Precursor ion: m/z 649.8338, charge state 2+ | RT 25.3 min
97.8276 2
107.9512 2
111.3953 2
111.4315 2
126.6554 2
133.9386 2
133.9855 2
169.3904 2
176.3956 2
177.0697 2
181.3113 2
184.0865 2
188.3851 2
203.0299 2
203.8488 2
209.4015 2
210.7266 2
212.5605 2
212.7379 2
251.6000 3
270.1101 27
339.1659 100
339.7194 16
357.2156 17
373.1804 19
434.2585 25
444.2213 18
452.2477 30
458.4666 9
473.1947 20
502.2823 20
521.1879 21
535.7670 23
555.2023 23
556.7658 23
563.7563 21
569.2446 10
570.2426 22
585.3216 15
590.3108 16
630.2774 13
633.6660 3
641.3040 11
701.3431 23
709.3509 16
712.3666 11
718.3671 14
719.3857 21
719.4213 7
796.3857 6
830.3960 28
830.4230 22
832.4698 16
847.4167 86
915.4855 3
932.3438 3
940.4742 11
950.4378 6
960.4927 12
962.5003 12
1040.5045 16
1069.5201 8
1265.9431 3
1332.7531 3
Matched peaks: nothing assigned
Top hit: unassigned

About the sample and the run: Organisms in this study: Homo sapiens and Sus scrofa domesticus. The digest was prepared with trypsin. Instrument of acquisition: Bruker Daltonics timsTOF series.